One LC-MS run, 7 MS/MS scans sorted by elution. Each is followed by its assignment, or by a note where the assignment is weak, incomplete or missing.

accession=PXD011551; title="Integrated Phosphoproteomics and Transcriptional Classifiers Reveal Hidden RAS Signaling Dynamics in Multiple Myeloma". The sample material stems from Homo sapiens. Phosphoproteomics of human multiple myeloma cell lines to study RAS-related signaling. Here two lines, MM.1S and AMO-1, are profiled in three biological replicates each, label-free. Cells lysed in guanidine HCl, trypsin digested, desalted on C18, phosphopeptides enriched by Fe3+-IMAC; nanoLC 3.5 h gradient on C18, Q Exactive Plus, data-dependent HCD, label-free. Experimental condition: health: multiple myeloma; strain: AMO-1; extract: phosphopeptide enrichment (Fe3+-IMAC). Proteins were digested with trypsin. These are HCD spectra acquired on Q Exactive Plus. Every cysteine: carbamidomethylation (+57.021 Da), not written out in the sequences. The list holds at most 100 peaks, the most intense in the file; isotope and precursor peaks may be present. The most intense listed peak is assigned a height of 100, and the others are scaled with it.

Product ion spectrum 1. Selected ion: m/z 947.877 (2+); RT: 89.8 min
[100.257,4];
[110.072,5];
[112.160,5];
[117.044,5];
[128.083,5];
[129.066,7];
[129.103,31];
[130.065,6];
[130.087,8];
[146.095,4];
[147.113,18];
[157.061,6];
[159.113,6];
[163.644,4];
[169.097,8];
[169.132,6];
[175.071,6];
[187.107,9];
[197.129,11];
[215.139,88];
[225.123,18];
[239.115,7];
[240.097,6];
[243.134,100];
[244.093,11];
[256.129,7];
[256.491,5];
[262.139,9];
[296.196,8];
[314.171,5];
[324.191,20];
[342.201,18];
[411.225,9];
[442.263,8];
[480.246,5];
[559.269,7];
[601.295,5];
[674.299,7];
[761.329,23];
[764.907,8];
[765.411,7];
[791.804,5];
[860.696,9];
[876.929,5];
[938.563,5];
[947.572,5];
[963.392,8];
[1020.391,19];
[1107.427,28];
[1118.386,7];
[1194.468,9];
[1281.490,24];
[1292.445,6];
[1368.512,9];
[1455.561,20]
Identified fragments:
147.113	y1 +K
262.139	y2 +D
1118.386	y10
1292.445	y12 +SS
243.134	b2 +EL
342.201	b3 +V
129.103	y1-H2O
130.087	y1-NH3
559.269	y5-H3PO4
674.299	y6-H3PO4
761.329	y7-H3PO4
963.392	y9-H3PO4
1107.427	y11-H3PO4
1194.468	y12-H3PO4
1281.490	y13-H3PO4
1455.561	y15-H3PO4
225.123	b2-H2O
324.191	b3-H2O
411.225	b4-H2O
215.139	a2
157.061	SS-H2O internal
159.113	VS-CO internal
169.097	VS-H2O internal
175.071	SS internal
187.107	VS internal
Possible sequences:
1. ELVSSSSSGSDSDS(ph)EVDK (fairly confident)
Modified residues: phosphorylation on S14
Monoisotopic mass: 1893.7365 Da
Share of listed intensity explained: 71%
Measured neutral mass: 1893.739 Da

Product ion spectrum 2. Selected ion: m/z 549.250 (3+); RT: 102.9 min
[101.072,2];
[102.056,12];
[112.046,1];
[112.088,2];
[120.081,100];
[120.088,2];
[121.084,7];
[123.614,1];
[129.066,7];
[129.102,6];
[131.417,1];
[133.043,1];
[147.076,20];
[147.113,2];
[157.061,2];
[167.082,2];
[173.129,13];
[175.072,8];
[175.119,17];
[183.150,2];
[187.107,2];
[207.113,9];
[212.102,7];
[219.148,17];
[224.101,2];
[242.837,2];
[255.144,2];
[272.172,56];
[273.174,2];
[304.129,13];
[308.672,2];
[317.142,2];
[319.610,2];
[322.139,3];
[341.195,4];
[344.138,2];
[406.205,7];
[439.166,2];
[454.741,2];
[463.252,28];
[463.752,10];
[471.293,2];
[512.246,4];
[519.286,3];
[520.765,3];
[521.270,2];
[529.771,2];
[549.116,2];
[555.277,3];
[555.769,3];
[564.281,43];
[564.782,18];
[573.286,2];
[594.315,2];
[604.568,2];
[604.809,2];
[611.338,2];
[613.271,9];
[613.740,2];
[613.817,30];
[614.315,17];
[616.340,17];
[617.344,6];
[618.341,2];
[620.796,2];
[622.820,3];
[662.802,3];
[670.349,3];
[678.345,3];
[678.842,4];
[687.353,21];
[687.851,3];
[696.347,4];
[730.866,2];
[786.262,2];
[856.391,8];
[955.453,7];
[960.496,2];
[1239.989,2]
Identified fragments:
175.119	y1 +R
272.172	y2 +P
439.166	y3 +S(ph)
512.246	y8++
613.271	y10++ +SD
662.802	y11++ +V
175.072	b2 +SS
322.139	b3 +F
255.144	y2-NH3
341.195	y3-H3PO4
611.338	y5-H3PO4
463.252	y8-H3PO4++
520.765	y9-H3PO4++
564.281	y10-H3PO4++
613.817	y11-H3PO4++
687.353	y12-H3PO4++
730.866	y13-H3PO4++
157.061	b2-H2O
304.129	b3-H2O
147.076	a2
187.107	VS internal
112.088	Imm-R-NH3
120.081	Imm-F
121.084	Imm-F isotope
273.174	y2 isotope
463.752	y8-H3PO4++ isotope
521.270	y9-H3PO4++ isotope
564.782	y10-H3PO4++ isotope
614.315	y11-H3PO4++ isotope
687.851	y12-H3PO4++ isotope
Possible sequences:
1. SSFVSDNSLNRS(ph)PR (confident)
Modified residues: phosphorylation on S12
Monoisotopic mass: 1644.7257 Da
Share of listed intensity explained: 69%
Measured neutral mass: 1644.728 Da

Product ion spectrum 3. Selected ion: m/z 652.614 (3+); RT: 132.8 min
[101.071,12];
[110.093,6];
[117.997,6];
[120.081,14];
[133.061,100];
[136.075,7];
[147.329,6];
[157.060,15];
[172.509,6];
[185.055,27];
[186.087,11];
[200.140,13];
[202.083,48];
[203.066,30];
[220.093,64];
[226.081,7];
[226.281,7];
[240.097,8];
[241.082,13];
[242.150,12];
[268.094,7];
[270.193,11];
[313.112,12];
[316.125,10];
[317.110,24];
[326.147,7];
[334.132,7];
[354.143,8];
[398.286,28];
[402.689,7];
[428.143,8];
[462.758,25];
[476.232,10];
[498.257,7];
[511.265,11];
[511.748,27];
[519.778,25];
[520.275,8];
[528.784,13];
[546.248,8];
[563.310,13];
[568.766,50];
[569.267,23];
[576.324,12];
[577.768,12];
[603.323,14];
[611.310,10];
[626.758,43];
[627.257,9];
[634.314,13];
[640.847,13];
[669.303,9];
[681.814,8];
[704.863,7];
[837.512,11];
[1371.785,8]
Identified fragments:
133.061	y1 +N
220.093	y2 +S
334.132	y3 +N
270.193	b2 +RL
398.286	b3 +K
626.758	b10++
202.083	y2-H2O
203.066	y2-NH3
316.125	y3-H2O
317.110	y3-NH3
634.314	b5-H2O
577.768	b10-H3PO4++
186.087	AN internal
242.150	IQ internal
101.071	Imm-Q
120.081	Imm-F
627.257	b10++ isotope
Possible sequences:
1. RLKS(ph)STS(ph)FANIQENSN (doubtful)
2. RLKSS(ph)TS(ph)FANIQENSN (doubtful)
3. RLKSST(ph)S(ph)FANIQENSN (doubtful)
4. RLKS(ph)ST(ph)SFANIQENSN (doubtful)
Measured neutral mass: 1954.820 Da

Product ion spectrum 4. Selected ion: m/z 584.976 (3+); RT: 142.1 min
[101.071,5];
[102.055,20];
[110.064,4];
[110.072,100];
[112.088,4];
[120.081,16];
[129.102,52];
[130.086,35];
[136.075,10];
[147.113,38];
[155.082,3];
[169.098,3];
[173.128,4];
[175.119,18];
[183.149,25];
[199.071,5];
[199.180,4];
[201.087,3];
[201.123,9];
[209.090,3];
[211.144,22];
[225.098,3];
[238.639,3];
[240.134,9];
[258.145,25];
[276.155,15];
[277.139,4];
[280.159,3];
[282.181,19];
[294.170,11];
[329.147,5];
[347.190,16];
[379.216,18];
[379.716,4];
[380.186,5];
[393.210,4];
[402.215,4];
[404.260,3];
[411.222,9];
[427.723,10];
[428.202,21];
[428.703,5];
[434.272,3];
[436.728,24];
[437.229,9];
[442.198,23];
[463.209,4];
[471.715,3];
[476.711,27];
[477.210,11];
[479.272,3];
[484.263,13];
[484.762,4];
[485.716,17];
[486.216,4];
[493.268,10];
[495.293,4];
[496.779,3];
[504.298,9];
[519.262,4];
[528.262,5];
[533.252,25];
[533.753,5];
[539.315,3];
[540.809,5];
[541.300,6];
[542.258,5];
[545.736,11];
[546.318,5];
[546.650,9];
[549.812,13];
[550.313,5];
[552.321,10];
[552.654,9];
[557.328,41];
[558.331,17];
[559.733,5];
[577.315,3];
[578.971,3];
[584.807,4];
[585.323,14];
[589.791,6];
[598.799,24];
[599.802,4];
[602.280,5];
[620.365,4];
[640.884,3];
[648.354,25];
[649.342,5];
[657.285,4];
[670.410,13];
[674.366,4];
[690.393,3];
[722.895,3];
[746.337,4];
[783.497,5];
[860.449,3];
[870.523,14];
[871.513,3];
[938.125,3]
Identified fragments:
147.113	y1 +K
276.155	y2 +E
347.190	y3 +A
557.328	y5 +PL
670.410	y6 +L
783.497	y7 +L
870.523	y8 +S
504.298	y9++ +H
294.170	b2 +HR
746.337	b6
442.198	b7++ +H
485.716	b8++ +S
542.258	b9++ +L
598.799	b10++ +L
129.102	y1-H2O
130.086	y1-NH3
258.145	y2-H2O
539.315	y5-H2O
495.293	y9-H2O++
277.139	b2-NH3
238.639	b4-H3PO4++
577.315	b5-H3PO4
657.285	b5-H2O
329.147	b5-H2O++
648.354	b6-H3PO4
393.210	b7-H3PO4++
436.728	b8-H3PO4++
476.711	b8-H2O++
493.268	b9-H3PO4++
533.252	b9-H2O++
549.812	b10-H3PO4++
589.791	b10-H2O++
690.393	b13-H3PO4++
552.321	precursor-H3PO4+++
578.971	precursor-H2O+++
173.128	SL-CO internal
183.149	LP-CO internal
201.087	AE internal
201.123	SL internal
211.144	LP internal
225.098	HS internal
282.181	PLA internal
411.222	PLAE internal
102.055	Imm-E
110.072	Imm-H
112.088	Imm-R-NH3
437.229	b8-H3PO4++ isotope
477.210	b8-H2O++ isotope
486.216	b8++ isotope
533.753	b9-H2O++ isotope
550.313	b10-H3PO4++ isotope
552.654	precursor-H3PO4+++ isotope
558.331	y5 isotope
Possible sequences:
1. HRS(ph)LTAHSLLPLAEK (fairly confident)
2. HRSLT(ph)AHSLLPLAEK (doubtful)
Modified residues: phosphorylation on S3
Monoisotopic mass: 1751.9084 Da
Share of listed intensity explained: 73%
Measured neutral mass: 1751.906 Da

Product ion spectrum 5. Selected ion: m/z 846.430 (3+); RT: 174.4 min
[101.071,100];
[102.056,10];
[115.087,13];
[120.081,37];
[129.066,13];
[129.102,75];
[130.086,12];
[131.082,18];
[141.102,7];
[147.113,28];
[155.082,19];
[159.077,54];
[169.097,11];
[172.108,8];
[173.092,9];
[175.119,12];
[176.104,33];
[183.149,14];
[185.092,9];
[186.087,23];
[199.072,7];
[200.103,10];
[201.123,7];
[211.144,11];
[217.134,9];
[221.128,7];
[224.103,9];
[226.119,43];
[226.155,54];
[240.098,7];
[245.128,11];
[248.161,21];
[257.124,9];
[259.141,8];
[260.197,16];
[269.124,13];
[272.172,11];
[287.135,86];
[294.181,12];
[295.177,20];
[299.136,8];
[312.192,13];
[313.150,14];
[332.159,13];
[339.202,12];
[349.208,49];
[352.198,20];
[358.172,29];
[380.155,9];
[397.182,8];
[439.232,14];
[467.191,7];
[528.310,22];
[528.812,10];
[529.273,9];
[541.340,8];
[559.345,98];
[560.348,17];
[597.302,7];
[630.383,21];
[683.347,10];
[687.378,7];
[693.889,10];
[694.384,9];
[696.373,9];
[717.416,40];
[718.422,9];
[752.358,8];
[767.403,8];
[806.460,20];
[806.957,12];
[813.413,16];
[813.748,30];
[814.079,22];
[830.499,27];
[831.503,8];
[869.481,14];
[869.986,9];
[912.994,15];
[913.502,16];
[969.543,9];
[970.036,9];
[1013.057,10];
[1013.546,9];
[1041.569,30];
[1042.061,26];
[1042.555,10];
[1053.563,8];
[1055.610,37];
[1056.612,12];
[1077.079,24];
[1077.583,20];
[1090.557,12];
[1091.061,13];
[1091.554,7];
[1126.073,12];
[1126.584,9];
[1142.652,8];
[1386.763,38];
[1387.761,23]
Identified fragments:
147.113	y1 +K
248.161	y2 +T
349.208	y3 +T
559.345	y5 +PI
630.383	y6 +A
717.416	y7 +S
830.499	y8 +L
1055.610	y10 +PQ
528.310	y10++
1142.652	y11 +S
1386.763	y13 +PF
693.889	y13++
806.460	y15++ +PK
1090.557	y21++
1126.073	y22++ +A
159.077	b2 +TG
287.135	b3 +Q
358.172	b4 +A
129.102	y1-H2O
130.086	y1-NH3
541.340	y5-H2O
869.481	y17-H3PO4++
912.994	y18-H3PO4++
969.543	y19-H3PO4++
1013.057	y20-H3PO4++
1041.569	y21-H3PO4++
1077.079	y22-H3PO4++
269.124	b3-H2O
397.182	b5-H2O
597.302	b7-H2O
131.082	a2
259.141	a3
129.066	AG internal
141.102	AP-CO internal
169.097	AP internal
172.108	QA-CO internal
183.149	PI-CO internal
185.092	SP internal
186.087	GQ internal
200.103	QA internal
201.123	SL internal
211.144	PI internal
217.134	PF-CO internal
226.119	PQ internal
226.155	PK internal
245.128	PF internal
257.124	GQA internal
294.181	PIT-H2O internal
312.192	PIT internal
313.150	SPQ internal
332.159	PFS internal
339.202	PQL internal
101.071	Imm-Q
120.081	Imm-F
528.812	y10++ isotope
560.348	y5 isotope
694.384	y13++ isotope
718.422	y7 isotope
806.957	y15++ isotope
831.503	y8 isotope
869.986	y17-H3PO4++ isotope
913.502	y18-H3PO4++ isotope
970.036	y19-H3PO4++ isotope
1056.612	y10 isotope
1077.583	y22-H3PO4++ isotope
1091.061	y21++ isotope
1091.554	y21++ 2nd isotope
1126.584	y22++ isotope
1387.761	y13 isotope
Possible sequences:
1. TGQAGSLSGS(ph)PKPFSPQLSAPITTK (fairly confident)
Modified residues: phosphorylation on S10
Monoisotopic mass: 2536.2574 Da
Share of listed intensity explained: 79%
Measured neutral mass: 2536.268 Da

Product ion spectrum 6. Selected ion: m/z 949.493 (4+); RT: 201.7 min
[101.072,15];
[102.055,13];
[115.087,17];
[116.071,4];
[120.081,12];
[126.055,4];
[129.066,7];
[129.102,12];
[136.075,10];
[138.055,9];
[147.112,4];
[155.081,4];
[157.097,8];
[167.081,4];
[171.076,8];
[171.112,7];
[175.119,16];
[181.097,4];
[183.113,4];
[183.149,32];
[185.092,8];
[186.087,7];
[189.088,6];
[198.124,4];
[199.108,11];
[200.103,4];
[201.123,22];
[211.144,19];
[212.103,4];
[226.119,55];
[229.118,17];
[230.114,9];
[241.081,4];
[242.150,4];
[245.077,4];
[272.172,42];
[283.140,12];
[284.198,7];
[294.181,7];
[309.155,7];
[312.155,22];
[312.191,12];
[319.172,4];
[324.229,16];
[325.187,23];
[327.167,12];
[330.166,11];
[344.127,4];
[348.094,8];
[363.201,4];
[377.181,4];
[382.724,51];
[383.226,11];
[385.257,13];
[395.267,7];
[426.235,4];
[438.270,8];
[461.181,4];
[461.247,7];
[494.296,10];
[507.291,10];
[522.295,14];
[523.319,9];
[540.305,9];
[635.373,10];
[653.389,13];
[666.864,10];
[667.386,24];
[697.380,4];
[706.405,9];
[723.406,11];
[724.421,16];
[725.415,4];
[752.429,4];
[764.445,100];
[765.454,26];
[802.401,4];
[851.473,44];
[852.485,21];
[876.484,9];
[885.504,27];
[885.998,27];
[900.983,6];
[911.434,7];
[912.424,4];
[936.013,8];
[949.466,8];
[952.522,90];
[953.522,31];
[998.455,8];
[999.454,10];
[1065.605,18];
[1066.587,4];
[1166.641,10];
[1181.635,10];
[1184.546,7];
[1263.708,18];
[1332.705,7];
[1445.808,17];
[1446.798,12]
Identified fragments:
175.119	y1 +R
272.172	y2 +P
385.257	y3 +L
667.386	y6 +PNA
764.445	y7 +P
382.724	y7++
851.473	y8 +S
426.235	y8++
952.522	y9 +T
1065.605	y10 +I
1166.641	y11 +T
1263.708	y12 +P
229.118	b2 +EV
330.166	b3 +T
540.305	b5 +PI
653.389	b6 +L
724.421	b7 +A
666.864	y13-H3PO4++
1445.808	y14-H3PO4
723.406	y14-H3PO4++
885.504	y17-H3PO4++
936.013	y18-H3PO4++
312.155	b3-H2O
522.295	b5-H2O
635.373	b6-H2O
706.405	b7-H2O
102.055	a1
201.123	a2
155.081	GP internal
157.097	SP-CO internal
167.081	SP-H2O internal
171.076	TS-H2O internal
171.112	TP-CO internal
181.097	TP-H2O internal
183.149	PI-CO internal
185.092	SP internal
186.087	NA internal
189.088	TS internal
198.124	PQ-CO internal
199.108	TP internal
200.103	AQ internal
211.144	PI internal
212.103	PN internal
226.119	PQ internal
230.114	QT internal
283.140	GPQ internal
294.181	TPI-H2O internal
309.155	PPN internal
312.191	TPI internal
324.229	PIL internal
325.187	PQV internal
327.167	PQT internal
395.267	PILA internal
438.270	PQVL internal
101.072	Imm-Q
383.226	y7++ isotope
765.454	y7 isotope
885.998	y17-H3PO4++ isotope
953.522	y9 isotope
Possible sequences:
1. EVTPILAQTQSSGPQTSTTPQVLS(ph)PTITSPPNALPR (fairly confident)
Modified residues: phosphorylation on S24
Monoisotopic mass: 3793.9139 Da
Share of listed intensity explained: 78%
Measured neutral mass: 3793.943 Da

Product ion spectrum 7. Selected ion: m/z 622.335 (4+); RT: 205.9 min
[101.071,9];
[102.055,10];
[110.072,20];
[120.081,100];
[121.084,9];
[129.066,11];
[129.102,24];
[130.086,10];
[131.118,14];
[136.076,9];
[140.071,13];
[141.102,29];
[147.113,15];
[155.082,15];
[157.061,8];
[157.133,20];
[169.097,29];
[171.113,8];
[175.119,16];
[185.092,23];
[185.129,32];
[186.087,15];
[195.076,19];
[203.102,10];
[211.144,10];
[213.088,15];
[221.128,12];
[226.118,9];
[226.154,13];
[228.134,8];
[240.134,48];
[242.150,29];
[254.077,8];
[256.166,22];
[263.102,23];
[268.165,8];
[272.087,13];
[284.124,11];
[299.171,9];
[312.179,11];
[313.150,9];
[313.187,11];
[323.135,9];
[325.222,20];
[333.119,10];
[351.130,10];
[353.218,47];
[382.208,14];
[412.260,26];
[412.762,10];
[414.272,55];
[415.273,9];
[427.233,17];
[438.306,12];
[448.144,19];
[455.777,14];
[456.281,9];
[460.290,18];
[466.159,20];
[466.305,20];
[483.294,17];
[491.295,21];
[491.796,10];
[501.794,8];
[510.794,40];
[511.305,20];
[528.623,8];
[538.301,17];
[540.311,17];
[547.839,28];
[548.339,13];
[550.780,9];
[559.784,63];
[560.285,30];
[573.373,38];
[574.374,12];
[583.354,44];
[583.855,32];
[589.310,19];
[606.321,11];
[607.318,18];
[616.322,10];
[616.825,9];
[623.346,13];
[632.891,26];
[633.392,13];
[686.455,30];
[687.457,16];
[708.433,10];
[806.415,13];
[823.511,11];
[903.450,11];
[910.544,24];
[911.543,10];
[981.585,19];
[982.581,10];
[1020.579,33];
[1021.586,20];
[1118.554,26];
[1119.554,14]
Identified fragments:
147.113	y1 +K
414.272	y4 +PGL
806.415	y7 +PKS(ph)
1118.554	y11
559.784	y11++
616.322	y12++ +L
528.623	y16+++
242.150	b2 +LQ
313.187	b3 +A
427.233	b4 +N
540.311	b5 +L
903.450	b8 +TFD
129.102	y1-H2O
130.086	y1-NH3
483.294	y5-H3PO4
708.433	y7-H3PO4
1020.579	y11-H3PO4
510.794	y11-H3PO4++
550.780	y11-H2O++
607.318	y12-H2O++
226.118	PGA internal
240.134	PAA internal
256.166	AAL internal
268.165	LPG internal
284.124	DPA internal
299.171	ANL internal
313.150	PGAS internal
353.218	PAAL internal
466.305	PAALL internal
538.301	PGASPK internal
101.071	Imm-Q
120.081	Imm-F
121.084	Imm-F isotope
415.273	y4 isotope
560.285	y11++ isotope
616.825	y12++ isotope
1021.586	y11-H3PO4 isotope
1119.554	y11 isotope
Possible sequences:
1. LQANLTFDPAALLPGASPKS(ph)PGLK (confident)
Modified residues: phosphorylation on S20
Monoisotopic mass: 2485.2982 Da
Share of listed intensity explained: 45%
Measured neutral mass: 2485.311 Da